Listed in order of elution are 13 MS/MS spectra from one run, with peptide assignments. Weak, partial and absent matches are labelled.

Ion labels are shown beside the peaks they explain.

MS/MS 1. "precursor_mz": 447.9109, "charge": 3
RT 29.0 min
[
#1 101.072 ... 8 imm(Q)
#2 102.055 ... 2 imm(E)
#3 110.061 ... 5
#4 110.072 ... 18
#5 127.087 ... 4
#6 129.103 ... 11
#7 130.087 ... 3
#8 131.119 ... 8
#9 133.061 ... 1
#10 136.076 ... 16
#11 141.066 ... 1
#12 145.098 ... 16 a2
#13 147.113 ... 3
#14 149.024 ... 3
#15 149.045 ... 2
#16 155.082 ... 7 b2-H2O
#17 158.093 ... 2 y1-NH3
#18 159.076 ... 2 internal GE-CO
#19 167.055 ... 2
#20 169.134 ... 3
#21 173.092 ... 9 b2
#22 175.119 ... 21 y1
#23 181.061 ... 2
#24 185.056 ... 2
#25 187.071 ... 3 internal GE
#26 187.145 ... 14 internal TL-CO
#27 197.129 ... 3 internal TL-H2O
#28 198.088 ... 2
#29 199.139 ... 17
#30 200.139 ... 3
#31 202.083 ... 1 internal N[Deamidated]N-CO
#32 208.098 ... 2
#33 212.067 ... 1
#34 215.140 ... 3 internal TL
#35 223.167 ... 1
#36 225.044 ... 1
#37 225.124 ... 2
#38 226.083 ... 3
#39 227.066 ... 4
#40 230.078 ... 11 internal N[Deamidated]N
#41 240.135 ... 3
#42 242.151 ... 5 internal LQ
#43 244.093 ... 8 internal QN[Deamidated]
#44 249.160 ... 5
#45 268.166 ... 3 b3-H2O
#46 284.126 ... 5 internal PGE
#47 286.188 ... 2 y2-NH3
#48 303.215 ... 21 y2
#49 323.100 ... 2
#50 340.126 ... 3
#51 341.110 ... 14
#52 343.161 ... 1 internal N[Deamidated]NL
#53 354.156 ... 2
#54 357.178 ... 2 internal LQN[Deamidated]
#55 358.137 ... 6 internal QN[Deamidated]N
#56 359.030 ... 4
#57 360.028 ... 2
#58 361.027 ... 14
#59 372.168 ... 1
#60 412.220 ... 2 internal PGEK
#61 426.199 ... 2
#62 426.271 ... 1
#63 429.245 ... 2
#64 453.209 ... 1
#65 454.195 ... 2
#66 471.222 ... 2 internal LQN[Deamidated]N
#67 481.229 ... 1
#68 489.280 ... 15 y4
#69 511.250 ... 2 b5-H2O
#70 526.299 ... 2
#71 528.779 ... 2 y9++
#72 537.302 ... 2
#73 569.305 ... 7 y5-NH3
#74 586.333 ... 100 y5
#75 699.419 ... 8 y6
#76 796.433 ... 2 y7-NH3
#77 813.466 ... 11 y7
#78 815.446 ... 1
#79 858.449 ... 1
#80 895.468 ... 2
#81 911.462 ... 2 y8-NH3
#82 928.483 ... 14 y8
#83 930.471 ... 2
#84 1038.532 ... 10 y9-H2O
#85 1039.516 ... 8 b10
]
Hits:
#1 ATLQN[Deamidated]NLPGEKR (95%)
Calculated monoisotopic mass: 1340.7048 Da
Cleavages seen: 9 of 11
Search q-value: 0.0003

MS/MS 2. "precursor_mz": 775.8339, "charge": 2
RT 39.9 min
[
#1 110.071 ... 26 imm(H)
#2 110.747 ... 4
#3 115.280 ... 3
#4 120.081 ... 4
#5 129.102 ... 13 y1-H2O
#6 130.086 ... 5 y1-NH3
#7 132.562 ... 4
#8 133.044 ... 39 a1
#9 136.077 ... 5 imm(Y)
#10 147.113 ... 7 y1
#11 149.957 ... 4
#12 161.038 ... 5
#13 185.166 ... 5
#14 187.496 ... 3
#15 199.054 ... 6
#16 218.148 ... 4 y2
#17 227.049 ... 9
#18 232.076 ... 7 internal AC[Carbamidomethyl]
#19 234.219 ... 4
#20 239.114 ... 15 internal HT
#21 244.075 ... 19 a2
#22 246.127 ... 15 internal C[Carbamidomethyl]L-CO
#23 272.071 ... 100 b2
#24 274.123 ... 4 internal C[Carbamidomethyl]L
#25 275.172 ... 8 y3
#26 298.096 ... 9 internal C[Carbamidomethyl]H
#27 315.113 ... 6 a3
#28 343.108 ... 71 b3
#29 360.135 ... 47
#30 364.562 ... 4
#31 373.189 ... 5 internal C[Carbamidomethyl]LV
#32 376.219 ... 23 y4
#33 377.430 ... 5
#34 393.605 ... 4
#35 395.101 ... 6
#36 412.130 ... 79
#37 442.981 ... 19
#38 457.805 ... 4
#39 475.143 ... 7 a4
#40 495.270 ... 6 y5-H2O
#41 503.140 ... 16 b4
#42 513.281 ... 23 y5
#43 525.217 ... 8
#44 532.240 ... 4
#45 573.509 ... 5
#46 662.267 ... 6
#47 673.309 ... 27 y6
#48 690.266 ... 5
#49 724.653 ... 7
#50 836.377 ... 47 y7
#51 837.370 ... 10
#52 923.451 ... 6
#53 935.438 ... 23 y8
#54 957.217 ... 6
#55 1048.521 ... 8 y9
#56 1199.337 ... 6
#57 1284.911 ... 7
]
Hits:
#1 C[Carbamidomethyl]Q[Ammonia-loss]AC[Carbamidomethyl]LVYC[Carbamidomethyl]HTGAK (75%)

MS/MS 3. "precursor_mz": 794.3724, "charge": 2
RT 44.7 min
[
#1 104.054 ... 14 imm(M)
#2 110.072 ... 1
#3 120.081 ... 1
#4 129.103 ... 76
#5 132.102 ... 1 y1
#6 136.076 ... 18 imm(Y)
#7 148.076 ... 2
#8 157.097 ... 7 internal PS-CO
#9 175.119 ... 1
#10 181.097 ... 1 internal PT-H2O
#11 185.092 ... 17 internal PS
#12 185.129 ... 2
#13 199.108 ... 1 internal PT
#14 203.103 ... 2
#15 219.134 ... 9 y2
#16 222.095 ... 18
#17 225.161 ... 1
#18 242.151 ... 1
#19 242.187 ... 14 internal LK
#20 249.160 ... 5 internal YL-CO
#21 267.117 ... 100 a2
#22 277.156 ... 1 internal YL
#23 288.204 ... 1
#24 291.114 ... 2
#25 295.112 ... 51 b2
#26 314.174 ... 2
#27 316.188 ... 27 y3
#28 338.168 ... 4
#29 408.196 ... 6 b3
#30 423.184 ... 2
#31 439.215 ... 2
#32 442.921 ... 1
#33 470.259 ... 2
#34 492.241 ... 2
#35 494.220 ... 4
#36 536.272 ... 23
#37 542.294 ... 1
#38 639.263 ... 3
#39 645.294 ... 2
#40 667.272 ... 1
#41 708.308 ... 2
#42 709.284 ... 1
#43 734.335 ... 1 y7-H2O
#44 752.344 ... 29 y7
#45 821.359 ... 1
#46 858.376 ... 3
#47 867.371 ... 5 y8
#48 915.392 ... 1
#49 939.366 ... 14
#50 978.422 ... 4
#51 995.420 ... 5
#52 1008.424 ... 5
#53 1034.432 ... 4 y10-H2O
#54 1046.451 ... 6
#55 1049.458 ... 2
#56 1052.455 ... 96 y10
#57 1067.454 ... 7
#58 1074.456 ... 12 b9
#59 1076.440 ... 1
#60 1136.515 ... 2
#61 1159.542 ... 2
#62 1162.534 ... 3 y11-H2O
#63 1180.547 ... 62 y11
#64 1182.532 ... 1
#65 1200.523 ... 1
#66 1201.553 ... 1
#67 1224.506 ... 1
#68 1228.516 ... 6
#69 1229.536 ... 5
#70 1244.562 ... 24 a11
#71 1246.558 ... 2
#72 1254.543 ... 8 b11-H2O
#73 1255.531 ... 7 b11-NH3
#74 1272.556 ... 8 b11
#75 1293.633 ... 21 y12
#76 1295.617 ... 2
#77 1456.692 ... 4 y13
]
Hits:
#1 MYLKGQDSEPTPSL plus a sodium ion in place of a proton (+21.982 Da), site not determined (90%)

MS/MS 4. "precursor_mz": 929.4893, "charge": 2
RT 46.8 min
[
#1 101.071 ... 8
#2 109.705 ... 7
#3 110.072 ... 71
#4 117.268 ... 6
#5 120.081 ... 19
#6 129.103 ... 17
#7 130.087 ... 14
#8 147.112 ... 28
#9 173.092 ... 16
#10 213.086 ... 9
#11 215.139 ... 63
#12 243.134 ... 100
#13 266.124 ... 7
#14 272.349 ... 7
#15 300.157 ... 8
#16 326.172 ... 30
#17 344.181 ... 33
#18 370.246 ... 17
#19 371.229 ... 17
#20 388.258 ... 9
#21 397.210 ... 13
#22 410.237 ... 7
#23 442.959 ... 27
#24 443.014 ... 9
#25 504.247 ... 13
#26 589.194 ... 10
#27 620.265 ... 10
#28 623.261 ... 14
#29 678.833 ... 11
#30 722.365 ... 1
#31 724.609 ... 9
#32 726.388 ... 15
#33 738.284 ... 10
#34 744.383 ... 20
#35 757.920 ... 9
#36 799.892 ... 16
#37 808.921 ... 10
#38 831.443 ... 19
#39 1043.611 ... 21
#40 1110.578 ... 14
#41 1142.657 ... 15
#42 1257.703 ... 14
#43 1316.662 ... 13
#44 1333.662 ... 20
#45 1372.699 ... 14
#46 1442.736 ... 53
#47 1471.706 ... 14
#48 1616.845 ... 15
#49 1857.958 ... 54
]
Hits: no confident match

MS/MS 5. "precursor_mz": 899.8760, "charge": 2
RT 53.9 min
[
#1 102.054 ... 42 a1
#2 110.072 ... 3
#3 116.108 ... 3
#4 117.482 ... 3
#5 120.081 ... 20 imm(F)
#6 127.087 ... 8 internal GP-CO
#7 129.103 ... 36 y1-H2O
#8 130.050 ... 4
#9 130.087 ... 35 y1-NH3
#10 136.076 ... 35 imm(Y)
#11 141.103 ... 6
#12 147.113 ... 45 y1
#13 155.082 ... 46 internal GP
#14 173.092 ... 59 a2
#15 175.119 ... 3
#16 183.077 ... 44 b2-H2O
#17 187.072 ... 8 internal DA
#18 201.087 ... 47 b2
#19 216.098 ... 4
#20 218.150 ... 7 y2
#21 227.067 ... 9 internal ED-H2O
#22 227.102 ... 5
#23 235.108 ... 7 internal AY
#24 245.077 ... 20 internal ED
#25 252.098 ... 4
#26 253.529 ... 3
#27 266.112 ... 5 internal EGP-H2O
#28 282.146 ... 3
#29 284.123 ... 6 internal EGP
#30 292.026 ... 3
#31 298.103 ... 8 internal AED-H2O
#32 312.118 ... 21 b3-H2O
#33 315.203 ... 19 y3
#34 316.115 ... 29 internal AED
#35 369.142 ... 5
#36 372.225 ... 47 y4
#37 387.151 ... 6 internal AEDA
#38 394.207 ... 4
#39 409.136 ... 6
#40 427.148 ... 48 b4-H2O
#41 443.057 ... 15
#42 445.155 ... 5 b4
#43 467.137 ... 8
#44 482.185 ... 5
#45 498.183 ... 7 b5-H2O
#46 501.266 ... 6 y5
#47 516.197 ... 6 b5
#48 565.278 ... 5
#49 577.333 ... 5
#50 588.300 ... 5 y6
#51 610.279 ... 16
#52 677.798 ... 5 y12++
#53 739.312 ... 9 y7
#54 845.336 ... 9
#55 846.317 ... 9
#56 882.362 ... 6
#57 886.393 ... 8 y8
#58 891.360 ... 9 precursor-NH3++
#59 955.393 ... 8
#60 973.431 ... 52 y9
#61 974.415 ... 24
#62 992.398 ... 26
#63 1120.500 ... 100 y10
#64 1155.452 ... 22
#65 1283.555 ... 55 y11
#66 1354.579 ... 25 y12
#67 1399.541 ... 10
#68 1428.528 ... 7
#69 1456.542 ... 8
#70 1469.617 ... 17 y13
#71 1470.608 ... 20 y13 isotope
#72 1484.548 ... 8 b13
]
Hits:
#1 EAEDAYFSFESEGPAK with a sodium ion in place of a proton (+21.982 Da); the site is not settled (90%)
Protein: Ig-like domain-containing protein (TPHV1_120073, A0A0B7GQT3)

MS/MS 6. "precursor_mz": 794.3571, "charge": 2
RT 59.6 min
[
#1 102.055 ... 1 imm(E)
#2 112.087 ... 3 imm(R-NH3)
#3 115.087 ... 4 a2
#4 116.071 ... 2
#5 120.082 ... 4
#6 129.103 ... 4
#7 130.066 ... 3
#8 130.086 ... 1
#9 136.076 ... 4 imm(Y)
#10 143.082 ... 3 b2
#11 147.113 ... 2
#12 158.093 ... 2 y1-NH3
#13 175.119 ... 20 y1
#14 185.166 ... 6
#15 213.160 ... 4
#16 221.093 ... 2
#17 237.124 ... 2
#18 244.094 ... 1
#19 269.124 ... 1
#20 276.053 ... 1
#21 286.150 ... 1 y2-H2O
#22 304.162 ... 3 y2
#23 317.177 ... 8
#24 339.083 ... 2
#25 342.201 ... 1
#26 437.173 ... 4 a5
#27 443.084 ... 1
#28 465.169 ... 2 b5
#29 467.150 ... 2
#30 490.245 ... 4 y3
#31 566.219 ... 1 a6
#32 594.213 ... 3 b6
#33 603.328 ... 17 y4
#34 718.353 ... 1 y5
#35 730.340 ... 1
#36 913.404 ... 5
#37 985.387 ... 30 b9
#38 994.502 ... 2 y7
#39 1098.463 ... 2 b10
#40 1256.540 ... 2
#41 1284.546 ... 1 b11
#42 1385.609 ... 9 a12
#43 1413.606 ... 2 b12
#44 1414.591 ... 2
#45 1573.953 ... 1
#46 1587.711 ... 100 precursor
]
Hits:
#1 AAGNEEIYDIWER and a sodium ion in place of a proton (+21.982 Da), position not fixed by the fragments (90%)
Protein: Transcription elongation factor GreA (greA, A0A0B7GV08)

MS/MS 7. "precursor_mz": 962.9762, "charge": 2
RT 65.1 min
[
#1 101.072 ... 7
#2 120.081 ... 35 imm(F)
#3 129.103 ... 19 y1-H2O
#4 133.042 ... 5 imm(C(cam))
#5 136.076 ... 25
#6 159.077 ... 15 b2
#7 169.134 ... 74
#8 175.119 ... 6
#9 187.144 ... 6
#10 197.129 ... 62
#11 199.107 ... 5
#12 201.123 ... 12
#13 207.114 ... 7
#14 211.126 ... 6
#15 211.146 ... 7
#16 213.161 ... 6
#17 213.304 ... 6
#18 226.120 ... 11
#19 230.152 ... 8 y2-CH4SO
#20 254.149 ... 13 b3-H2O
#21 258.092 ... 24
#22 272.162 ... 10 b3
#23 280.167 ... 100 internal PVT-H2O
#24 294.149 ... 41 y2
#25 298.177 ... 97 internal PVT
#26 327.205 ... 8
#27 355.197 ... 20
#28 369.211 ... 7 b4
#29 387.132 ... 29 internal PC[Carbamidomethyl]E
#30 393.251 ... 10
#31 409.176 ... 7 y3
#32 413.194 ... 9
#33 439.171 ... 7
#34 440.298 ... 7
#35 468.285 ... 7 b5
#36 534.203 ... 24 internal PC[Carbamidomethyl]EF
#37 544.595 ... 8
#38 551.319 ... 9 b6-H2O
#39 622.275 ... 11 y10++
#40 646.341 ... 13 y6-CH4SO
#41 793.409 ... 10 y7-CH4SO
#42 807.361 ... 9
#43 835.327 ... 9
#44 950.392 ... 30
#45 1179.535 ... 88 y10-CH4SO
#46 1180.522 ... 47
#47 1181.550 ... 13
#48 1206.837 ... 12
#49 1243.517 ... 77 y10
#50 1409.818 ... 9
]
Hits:
#1 TGLPVTLPC[Carbamidomethyl]EFSTLDM[Oxidation]K (85%)
Calculated monoisotopic mass: 1923.9322 Da
Cleavages seen: 7 of 16
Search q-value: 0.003
Protein: Gfo/Idh/MocA family oxidoreductase (FUT82_08630, A0A0B7GSE8)

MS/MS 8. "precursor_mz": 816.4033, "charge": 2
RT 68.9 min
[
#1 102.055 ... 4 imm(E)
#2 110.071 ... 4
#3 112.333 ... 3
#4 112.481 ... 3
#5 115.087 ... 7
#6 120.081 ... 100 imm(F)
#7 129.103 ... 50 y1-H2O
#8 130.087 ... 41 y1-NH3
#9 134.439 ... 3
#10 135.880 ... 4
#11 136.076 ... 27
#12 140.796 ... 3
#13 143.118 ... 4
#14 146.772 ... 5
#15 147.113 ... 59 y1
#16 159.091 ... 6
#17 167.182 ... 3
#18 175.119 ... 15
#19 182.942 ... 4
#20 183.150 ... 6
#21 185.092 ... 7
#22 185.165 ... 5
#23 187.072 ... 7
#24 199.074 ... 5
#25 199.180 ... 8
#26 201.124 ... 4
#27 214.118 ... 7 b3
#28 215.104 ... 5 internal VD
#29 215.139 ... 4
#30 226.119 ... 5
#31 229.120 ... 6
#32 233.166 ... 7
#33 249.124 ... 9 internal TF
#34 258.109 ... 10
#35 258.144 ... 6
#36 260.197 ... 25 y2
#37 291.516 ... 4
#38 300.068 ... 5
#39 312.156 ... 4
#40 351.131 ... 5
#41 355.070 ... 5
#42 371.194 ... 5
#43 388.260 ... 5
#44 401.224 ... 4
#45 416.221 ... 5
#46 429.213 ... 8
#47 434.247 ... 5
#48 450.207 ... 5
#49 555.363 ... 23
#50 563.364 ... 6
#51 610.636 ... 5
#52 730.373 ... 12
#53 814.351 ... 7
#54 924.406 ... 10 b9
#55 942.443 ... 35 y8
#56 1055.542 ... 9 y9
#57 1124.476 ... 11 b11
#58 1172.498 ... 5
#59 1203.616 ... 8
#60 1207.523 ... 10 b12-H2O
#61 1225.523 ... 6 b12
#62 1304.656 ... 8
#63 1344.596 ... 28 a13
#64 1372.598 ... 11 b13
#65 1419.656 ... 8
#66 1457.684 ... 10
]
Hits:
#1 GGVDTFLPDAETFIK with a sodium ion in place of a proton (+21.982 Da); the site is not settled (90%)

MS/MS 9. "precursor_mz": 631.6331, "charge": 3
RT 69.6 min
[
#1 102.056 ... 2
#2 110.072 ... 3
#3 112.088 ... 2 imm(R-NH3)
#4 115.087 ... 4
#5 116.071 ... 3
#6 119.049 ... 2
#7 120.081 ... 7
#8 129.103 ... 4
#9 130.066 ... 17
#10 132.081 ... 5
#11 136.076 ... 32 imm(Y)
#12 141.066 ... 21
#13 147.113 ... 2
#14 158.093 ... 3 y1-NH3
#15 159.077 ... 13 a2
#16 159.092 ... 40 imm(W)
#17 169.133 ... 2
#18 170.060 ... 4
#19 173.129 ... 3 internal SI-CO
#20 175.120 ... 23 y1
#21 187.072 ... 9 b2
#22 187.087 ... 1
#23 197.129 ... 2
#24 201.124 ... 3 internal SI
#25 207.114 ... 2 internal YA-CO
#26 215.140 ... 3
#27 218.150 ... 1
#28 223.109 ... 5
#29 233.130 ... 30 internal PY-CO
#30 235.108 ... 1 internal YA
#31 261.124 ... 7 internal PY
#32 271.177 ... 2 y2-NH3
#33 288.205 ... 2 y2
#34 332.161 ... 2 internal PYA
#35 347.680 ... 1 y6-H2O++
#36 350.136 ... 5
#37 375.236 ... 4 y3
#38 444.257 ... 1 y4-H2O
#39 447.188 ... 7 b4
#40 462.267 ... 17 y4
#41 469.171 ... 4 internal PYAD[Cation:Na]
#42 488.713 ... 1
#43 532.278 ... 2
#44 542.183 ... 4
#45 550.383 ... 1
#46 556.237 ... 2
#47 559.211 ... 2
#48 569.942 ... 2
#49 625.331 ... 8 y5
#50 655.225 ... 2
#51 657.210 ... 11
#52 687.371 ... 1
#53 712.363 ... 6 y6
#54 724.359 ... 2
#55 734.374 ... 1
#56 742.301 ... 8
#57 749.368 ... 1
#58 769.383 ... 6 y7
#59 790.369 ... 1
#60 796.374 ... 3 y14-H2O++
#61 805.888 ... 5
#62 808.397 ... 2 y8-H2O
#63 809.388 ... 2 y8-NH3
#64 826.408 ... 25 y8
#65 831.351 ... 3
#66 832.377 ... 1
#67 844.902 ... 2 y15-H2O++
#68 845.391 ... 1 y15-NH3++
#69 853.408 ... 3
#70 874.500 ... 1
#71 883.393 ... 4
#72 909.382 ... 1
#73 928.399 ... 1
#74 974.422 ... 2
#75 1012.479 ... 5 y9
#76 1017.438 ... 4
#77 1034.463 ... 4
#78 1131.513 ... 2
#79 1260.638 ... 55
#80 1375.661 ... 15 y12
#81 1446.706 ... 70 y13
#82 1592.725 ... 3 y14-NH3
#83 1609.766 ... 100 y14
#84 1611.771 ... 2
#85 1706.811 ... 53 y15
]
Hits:
#1 ADPYADLLWGGSYSSIR and a sodium ion in place of a proton (+21.982 Da), position not fixed by the fragments (90%)
Protein: ABC transporter, solute-binding protein (FUT82_08720, A0A0B7GSH4)

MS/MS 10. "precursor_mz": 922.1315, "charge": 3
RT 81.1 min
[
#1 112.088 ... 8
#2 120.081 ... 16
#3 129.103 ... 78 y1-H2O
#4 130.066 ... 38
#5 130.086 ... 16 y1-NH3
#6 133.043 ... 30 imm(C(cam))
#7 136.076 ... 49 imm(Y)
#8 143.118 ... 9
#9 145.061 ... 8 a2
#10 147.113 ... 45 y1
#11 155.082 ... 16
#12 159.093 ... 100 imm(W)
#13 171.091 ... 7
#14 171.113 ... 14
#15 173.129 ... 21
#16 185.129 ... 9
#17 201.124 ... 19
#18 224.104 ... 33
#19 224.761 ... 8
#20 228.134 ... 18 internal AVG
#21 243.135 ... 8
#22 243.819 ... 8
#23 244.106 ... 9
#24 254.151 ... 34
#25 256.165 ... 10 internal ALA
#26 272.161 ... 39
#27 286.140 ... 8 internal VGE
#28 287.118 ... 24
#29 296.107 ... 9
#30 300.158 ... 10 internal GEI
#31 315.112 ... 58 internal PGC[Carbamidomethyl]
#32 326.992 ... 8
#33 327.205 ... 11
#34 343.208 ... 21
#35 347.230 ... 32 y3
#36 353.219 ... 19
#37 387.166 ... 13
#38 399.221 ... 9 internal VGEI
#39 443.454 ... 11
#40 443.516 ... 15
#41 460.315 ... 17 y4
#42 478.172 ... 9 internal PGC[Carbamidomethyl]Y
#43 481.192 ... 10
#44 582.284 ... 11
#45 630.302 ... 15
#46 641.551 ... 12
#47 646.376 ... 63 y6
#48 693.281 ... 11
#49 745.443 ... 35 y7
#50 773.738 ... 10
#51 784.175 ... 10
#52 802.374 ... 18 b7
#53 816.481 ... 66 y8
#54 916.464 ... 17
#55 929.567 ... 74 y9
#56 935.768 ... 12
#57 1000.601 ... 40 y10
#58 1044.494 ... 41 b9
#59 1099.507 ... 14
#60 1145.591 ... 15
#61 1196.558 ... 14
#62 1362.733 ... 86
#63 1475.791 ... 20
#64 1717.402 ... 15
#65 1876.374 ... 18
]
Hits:
#1 N[Deamidated]GDKTWVLEPGC[Carbamidomethyl]YGWALAVGEITVK (90%)
Calculated monoisotopic mass: 2763.3578 Da
Cleavages seen: 10 of 24
Protein: 5'-nucleotidase, C-terminal domain protein (Modular protein) (FUT82_02800, A0A0B7GW18)

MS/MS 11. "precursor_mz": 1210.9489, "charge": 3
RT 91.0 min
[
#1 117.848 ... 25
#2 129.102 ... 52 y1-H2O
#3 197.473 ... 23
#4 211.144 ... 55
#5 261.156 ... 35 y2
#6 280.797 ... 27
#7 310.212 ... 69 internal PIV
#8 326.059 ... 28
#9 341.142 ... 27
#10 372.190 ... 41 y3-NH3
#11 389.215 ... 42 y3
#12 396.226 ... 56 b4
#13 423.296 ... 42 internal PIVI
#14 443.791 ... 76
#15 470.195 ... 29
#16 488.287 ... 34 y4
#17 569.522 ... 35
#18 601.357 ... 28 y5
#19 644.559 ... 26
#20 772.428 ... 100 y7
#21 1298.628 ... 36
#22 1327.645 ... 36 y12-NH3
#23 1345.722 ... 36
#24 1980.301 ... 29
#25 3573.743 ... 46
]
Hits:
#1 NAPIVILDEATSYIDPENESIMQEAIGNLVQNK at M+2 (60%)

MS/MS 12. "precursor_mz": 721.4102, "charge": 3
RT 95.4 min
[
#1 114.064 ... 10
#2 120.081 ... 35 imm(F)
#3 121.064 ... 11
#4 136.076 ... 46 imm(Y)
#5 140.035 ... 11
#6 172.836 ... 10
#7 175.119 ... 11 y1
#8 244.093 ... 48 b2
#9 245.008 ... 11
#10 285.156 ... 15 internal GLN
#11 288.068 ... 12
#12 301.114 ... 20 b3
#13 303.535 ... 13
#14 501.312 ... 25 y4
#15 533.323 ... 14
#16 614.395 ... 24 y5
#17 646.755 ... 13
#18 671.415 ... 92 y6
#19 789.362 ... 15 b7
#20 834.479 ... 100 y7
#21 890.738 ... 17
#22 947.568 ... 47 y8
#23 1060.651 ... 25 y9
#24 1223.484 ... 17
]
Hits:
#1 NEGVFLEQALILYGLNVLR at M+1 (99%)
Calculated monoisotopic mass: 2160.1943 Da
Cleavages seen: 10 of 18
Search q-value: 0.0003
Protein: Serine--tRNA ligase (serS, A0A0B7GRK3)

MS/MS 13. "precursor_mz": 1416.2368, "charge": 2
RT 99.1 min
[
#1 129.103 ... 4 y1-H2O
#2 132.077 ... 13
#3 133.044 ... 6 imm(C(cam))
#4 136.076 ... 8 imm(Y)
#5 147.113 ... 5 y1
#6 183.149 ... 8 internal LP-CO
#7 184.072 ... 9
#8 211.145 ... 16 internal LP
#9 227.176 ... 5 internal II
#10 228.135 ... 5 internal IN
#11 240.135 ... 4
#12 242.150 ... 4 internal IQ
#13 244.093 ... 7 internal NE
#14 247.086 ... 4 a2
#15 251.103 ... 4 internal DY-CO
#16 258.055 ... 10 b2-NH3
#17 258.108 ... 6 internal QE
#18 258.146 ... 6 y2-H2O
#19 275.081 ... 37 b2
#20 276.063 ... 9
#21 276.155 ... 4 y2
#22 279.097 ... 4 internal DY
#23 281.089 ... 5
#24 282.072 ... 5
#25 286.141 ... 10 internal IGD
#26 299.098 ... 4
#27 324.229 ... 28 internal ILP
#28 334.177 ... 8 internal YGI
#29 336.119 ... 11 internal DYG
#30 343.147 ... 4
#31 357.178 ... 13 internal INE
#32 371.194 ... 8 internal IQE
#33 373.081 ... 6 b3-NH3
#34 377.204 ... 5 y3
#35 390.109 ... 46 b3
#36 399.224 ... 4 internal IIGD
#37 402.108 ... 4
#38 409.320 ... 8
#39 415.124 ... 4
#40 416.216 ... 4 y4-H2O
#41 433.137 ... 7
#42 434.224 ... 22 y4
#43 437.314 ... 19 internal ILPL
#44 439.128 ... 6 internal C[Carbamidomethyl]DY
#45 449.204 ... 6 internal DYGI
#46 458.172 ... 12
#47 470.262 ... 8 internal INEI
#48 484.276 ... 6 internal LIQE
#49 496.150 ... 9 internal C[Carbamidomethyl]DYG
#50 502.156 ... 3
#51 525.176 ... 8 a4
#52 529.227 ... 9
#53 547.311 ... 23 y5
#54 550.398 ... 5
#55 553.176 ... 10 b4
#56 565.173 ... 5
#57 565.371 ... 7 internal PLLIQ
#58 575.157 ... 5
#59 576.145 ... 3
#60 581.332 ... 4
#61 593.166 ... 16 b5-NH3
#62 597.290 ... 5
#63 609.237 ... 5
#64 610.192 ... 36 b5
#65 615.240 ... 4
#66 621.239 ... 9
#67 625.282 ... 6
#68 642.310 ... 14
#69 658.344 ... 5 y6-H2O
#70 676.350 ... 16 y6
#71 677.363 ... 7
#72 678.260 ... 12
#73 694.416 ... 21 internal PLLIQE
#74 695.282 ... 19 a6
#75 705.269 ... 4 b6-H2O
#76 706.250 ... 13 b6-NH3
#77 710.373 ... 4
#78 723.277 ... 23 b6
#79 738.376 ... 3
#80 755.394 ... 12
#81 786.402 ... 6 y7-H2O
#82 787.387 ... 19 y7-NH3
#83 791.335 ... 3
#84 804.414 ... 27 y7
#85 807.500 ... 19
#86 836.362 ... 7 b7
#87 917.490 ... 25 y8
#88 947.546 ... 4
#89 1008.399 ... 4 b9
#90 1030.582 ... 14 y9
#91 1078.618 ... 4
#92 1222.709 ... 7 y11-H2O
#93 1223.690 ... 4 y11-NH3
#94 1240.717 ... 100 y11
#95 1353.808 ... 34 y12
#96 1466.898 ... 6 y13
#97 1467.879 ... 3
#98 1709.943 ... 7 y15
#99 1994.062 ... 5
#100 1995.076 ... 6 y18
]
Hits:
#1 NC[Carbamidomethyl]DYGIIGDINEILPLLIQELGTEK at M+1 (99%)
Calculated monoisotopic mass: 2829.4470 Da
Cleavages seen: 20 of 24
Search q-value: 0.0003
Protein: Cyclohex-1-ene-1-carbonyl-CoA dehydrogenase (FUT82_13575, A0A0B7GZ80)

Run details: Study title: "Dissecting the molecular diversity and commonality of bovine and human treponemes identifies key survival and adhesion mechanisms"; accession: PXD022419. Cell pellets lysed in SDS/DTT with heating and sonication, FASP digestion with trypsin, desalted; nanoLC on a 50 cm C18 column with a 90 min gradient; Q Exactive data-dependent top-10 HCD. Sample conditions: material: cell pellet. Digested with trypsin. Data were collected on Q Exactive.